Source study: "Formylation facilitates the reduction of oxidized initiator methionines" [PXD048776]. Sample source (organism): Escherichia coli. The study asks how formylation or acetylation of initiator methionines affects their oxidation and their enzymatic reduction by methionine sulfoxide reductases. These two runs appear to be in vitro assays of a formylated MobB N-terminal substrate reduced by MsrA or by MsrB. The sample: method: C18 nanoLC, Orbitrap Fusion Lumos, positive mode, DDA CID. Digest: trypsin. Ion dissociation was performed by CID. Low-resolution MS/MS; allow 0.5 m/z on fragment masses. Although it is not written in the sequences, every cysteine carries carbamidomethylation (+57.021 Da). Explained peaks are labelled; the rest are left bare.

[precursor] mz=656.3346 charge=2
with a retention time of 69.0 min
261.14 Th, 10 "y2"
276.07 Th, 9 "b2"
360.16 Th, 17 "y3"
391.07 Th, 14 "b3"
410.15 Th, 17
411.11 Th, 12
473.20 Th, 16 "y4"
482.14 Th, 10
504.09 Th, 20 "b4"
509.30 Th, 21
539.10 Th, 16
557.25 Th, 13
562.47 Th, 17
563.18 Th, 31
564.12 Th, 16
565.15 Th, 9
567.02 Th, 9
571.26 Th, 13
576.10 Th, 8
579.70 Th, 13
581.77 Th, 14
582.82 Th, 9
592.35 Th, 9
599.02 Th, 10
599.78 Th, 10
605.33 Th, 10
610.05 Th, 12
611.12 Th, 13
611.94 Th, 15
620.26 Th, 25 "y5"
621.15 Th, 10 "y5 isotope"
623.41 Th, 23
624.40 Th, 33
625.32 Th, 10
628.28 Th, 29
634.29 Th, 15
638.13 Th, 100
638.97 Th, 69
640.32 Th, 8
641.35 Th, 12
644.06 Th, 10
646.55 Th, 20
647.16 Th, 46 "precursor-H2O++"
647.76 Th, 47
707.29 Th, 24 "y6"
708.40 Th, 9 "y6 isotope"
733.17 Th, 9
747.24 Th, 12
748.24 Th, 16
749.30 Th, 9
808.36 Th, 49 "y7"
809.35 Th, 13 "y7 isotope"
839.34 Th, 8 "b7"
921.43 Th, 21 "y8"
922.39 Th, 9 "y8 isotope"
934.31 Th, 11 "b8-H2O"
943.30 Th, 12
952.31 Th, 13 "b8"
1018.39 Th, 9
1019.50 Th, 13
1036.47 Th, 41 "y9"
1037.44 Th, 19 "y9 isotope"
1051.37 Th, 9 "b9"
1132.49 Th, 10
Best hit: M(ox)QDLTSFIVNK
Conf.: 99%
Mods: oxidation on M1 | Formula: C57H94N14O19S | Error: +0.5 ppm | Protein match: Uncharacterized protein YkgE (ykgE, P77252) | Protein positions: 108-118 | Order not fixed by the main ion series: M1-Q2, N10-K11